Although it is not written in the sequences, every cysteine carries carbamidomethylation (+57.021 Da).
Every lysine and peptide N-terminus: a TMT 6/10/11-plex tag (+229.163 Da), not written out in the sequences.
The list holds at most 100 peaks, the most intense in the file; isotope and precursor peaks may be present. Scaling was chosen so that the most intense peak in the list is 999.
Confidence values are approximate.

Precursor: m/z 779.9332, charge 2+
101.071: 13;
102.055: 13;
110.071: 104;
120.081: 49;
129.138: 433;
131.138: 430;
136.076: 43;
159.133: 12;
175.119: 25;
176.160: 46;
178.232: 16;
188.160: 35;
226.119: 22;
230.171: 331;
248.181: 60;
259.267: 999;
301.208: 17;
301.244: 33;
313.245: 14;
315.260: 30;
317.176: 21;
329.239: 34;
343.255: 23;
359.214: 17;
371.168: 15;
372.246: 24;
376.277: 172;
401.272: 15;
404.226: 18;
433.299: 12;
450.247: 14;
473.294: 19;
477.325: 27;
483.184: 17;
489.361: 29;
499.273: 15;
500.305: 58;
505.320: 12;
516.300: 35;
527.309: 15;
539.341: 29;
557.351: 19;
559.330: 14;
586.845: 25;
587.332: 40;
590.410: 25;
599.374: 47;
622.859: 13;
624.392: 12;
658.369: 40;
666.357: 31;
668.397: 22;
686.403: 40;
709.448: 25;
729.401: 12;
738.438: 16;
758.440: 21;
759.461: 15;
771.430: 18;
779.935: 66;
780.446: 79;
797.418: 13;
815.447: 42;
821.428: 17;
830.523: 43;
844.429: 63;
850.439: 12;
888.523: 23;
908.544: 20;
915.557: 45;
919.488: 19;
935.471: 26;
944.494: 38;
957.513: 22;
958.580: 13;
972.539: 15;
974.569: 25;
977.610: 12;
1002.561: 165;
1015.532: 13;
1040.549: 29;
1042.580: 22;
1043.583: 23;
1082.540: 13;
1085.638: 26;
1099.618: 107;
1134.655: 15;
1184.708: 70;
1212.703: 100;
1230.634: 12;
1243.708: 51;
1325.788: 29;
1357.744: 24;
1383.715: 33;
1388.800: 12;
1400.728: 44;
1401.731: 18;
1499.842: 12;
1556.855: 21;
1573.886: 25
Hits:
- VEEAYNFTK - 90%
Modifications: only the fixed ones
Formula: C66[13C]8H113N13[15N]2O21
Explained intensity: 35%
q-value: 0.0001
Peak identities: y1 = 376.277; y2 = 477.325; y3 = 624.392; y4 = 738.438; y6 = 972.539; y8 = 1230.634; b1 = 329.239; b3 = 587.332; b4 = 658.369; b5 = 821.428; b6 = 935.471; b7 = 1082.540; a1 = 301.244; a3 = 559.330; prec^2 = 779.935; immonium E = 102.055; immonium F = 120.081; immonium Y = 136.076; tag ion = 230.171; reporter ion = 129.138; reporter ion = 131.138

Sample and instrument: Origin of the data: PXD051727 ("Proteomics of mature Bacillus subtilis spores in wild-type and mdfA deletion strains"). Species of origin: Bacillus subtilis PY79. Sample details: strain: PY79; material: mature spores; extract: high pH reversed-phase peptide fraction; fraction: 3. The proteins had been digested by trypsin. The mass spectrometer used for acquisition was Orbitrap Fusion.